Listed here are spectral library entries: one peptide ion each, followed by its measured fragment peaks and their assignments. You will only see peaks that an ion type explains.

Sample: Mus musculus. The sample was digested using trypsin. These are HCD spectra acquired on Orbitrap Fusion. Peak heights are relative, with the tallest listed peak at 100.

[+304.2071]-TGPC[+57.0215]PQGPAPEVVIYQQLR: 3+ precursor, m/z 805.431
158.0929 6 = y1-NH3
175.1194 15 = y1
226.1193 42 = int GPA
283.1410 16 = int PQG
298.1404 6 = int APE
305.2163 18 = whole tag
326.1723 24 = int PEV
406.2641 23 = b1
416.2627 6 = y3
425.2409 10 = int PEVV
451.2300 7 = int PQGPA
463.2859 31 = b2
544.3220 8 = y4
692.3759 25 = a4
701.3937 10 = int PEVVIY
707.3865 32 = y5
720.3700 100 = b4
820.4698 30 = y6
919.5385 44 = y7
945.4805 21 = b6
1002.5007 22 = b7
1018.6067 24 = y8
1142.5988 6 = a9
1147.6476 12 = y9
1170.5878 11 = b9
1244.7030 77 = y10
1315.7427 9 = y11
1412.7933 19 = y12
1451.7936 8 = y13-H2O
1452.7952 16 = y13-NH3
1469.8135 19 = y13
ID confidence: firm

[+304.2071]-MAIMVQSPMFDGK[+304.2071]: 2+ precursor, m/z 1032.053
120.0812 15 = immonium F
305.2159 72 = whole tag
436.2575 65 = b1
451.3207 64 = y1
507.2943 100 = b2
508.3436 81 = y2
620.3784 81 = b3
623.3754 24 = y3
751.4175 91 = b4
770.4438 21 = y4
850.4878 74 = b5
978.5508 25 = b6
998.5320 97 = y6
1085.5640 55 = y7
1196.6029 22 = y8-NH3
ID confidence: firm

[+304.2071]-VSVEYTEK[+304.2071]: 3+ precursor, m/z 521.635
102.0548 16 = immonium E
136.0755 84 = immonium Y
159.1131 1 = int SV-CO
187.1080 2 = int SV
203.1024 9 = int TE-CO
213.0868 4 = int TE-H2O
226.1640 2 = y1 2+
229.1186 2 = int VE
231.0975 4 = int TE
237.1233 6 = int YT-CO
247.1076 11 = int YT-H2O
265.1182 8 = int YT
281.6802 7 = y2-H2O 2+
305.2147 15 = whole tag
376.2888 5 = a1
404.2834 23 = b1
413.7354 4 = y4-H2O 2+
451.3212 76 = y1
463.3196 2 = a2
473.3053 17 = b2-H2O
491.3162 45 = b2
562.3506 10 = y2-H2O
562.3910 14 = a3
572.3730 11 = b3-H2O
580.3643 44 = y2
590.3845 44 = b3
663.4022 3 = y3-H2O
681.4120 28 = y3
691.4315 10 = a4
719.4274 100 = b4
826.4651 4 = y4-H2O
844.4749 7 = y4
854.4958 5 = a5
882.4907 12 = b5
965.5290 4 = b6-H2O
ID confidence: firm